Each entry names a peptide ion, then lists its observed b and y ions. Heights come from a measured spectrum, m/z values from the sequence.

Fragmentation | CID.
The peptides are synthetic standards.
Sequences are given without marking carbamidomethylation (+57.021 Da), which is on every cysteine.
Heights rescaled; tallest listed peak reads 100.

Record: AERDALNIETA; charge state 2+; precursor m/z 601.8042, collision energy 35
191.103	12	y2
320.145	9	y3
357.188	2	b3
433.229	7	y4
442.235	7	b8^2+
472.215	1	b4
506.757	26	b9^2+
543.252	11	b5
547.272	7	y5
557.280	100	b10^2+
566.286	1	y10^2+
656.336	14	b6
660.356	3	y6
770.379	15	b7
883.463	39	b8
1012.506	49	b9

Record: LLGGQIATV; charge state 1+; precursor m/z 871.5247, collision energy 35
284.197	1	b3
341.218	1	b4
403.255	1	y4
469.277	30	b5
531.314	3	y5
582.361	72	b6
588.335	2	y6
645.357	20	y7
653.398	100	b7
754.446	77	b8
758.441	3	y8

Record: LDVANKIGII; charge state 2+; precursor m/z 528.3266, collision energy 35
229.118	28	b2
245.186	33	y2
302.207	17	y3
328.187	22	b3
377.727	6	b7^2+
399.224	28	b4
406.237	17	b8^2+
414.271	50	y8^2+
415.292	72	y4
462.779	100	b9^2+
471.785	50	y9^2+
513.267	28	b5
543.386	11	y5
641.362	6	b6
657.429	50	y6
728.466	72	y7
754.446	22	b7
811.467	17	b8
827.535	50	y8
924.551	33	b9
942.562	11	y9